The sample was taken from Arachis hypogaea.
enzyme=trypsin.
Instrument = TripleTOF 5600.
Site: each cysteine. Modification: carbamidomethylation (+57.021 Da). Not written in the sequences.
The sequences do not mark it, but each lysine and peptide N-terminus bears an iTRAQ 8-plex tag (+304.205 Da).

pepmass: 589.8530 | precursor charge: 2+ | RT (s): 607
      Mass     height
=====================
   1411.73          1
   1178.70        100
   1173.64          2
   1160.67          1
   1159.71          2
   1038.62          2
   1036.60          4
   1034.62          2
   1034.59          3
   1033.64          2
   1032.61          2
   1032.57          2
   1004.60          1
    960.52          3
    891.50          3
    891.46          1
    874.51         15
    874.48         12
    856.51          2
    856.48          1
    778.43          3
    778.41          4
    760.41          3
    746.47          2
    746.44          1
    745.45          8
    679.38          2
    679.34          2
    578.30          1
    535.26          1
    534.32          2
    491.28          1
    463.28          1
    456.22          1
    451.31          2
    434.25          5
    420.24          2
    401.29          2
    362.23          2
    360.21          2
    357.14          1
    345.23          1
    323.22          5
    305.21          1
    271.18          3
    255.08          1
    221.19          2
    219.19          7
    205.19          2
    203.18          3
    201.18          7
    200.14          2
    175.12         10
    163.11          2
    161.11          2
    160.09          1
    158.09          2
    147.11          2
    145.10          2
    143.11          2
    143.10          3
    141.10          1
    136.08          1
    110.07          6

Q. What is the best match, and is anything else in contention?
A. EGSTVILR
Reliability: fairly confident
Next best: none in contention

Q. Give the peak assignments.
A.
158.09: y1-NH3
175.12: y1
271.18: y2-NH3
401.29: y3
434.25: b1
463.28: a2
491.28: b2
745.45: y7
760.41: b5-H2O
778.43: b5
891.50: b6
1004.60: b7
1178.70: parent

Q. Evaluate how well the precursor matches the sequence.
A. The theoretical m/z is 589.8559, which gives an error of -5.0 ppm.

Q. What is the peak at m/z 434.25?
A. m/z 434.25 is labelled b1, which refers to the first residue (E), charge 1+.

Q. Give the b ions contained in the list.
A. b1, b2, b5, b6 and b7.

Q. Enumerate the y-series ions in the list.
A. y1, y3 and y7.